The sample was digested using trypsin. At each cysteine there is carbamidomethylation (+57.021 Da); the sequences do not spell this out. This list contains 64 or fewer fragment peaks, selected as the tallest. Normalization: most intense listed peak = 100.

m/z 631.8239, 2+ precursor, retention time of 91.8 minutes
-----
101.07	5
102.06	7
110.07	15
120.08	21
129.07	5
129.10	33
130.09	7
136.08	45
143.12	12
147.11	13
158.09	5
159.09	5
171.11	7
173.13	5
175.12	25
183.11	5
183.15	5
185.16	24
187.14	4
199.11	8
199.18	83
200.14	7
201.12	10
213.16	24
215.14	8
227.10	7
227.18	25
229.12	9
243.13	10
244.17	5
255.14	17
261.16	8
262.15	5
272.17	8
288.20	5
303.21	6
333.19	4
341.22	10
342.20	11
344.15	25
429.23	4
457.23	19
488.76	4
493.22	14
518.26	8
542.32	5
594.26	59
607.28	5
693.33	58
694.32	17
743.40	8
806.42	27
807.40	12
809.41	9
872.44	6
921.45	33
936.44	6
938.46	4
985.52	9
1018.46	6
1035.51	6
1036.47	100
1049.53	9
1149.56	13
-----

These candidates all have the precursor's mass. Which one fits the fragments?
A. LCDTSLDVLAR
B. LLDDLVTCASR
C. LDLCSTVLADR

B fits best.

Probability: 99%
Fragment assignments:
y1: 175.12
y2: 262.15
y3: 333.19
y4: 493.22
y5: 594.26
y6: 693.33
y7: 806.42
y8: 921.45
y9: 1036.47
y10: 1149.56
b2: 227.18
b3: 342.20
b4: 457.23
y1-NH3: 158.09
y9-H2O: 1018.46
a2: 199.18
a4: 429.23
internal VT-CO: 173.13
internal VT-H2O: 183.11
internal LV-CO: 185.16
internal VT: 201.12
internal LV: 213.16
internal LD: 229.12
internal LDD: 344.15